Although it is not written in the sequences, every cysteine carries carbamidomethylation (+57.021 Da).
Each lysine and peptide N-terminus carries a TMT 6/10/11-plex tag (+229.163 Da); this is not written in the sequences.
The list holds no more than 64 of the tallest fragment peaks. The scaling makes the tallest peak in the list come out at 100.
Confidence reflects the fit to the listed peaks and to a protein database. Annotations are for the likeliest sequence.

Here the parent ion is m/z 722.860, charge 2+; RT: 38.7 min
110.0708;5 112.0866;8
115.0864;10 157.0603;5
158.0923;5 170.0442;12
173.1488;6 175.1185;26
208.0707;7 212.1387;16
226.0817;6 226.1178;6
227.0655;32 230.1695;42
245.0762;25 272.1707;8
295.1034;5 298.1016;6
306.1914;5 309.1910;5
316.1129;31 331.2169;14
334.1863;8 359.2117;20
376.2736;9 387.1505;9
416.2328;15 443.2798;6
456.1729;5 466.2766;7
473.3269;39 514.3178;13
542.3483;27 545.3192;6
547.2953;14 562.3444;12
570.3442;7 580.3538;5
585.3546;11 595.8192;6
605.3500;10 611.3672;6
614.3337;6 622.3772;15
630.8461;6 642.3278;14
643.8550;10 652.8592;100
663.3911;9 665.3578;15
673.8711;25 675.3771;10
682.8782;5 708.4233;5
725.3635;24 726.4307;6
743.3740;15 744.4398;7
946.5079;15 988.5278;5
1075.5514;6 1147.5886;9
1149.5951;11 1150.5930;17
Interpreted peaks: Imm-R-17 (112.0866) | y1-17 (158.0923) | y1 (175.1185) | tag ion (230.1695) | y2 (272.1707) | a1 (331.2169) | b1 (359.2117) | b2 (416.2328) | y5-17 (605.3500) | a4 (614.3337) | y5 (622.3772) | b4 (642.3278) | precursor-98^2+ (673.8711) | b5-98 (725.3635) | y9-98 (988.5278)
Plausible peptides:
1) EGPET[+79.9663]PPRPR, 99%
Modifications: phosphorylation on T5; Calculated monoisotopic mass: 1443.7074 Da; Bonds covered: 6 of 9; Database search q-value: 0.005; Protein's organism: Homo sapiens; Neutral mass: 1443.705 Da

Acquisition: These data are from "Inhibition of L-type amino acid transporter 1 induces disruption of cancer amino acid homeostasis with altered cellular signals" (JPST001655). Material from Homo sapiens was analysed. Phosphoproteomics of three human biliary tract cancer cell lines treated briefly with the LAT1 inhibitor JPH203 versus untreated controls. Cells were treated for 15 or 30 minutes to find immediate phosphorylation signaling changes. Sample conditions: material: biliary tract cancer cells; strain: KKU-100; time: 15 min; extract: Fe(III)-IMAC phosphopeptide enrichment. Proteins were digested with trypsin. The mass spectrometer used for acquisition was Q Exactive.